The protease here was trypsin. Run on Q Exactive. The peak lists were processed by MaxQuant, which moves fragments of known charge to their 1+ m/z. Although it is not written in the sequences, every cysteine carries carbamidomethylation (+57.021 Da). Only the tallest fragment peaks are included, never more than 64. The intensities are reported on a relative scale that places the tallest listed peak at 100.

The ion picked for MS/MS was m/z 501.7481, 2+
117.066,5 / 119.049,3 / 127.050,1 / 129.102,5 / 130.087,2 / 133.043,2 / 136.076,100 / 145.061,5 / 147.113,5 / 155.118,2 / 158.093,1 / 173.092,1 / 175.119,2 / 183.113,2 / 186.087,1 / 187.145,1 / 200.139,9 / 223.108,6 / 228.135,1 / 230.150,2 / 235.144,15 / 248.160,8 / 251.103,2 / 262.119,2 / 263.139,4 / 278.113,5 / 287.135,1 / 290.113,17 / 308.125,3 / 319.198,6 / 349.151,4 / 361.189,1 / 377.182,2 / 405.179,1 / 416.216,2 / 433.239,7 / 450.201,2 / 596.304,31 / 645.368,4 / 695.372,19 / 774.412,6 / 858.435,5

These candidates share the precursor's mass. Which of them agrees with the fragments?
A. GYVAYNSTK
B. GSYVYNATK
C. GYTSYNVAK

B, i.e. GSYVYNATK.

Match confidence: high
Peaks accounted for: 117.066: a2, 127.050: b2-H2O, 129.102: y1-H2O, 130.087: y1-NH3, 136.076: immonium Y, 145.061: b2, 147.113: y1, 158.093: int(NA-CO), 173.092: int(AT), 186.087: int(NA), 223.108: int(SY-CO), 230.150: y2-H2O, 235.144: int(YV-CO), 248.160: y2, 251.103: int(SY), 263.139: int(YV), 278.113: int(YN), 287.135: int(NAT), 290.113: b3-H2O, 308.125: b3, 319.198: y3, 349.151: int(YNA), 377.182: int(VYN), 416.216: y4-NH3, 433.239: y4, 450.201: int(YNAT), 596.304: y5, 695.372: y6, 858.435: y7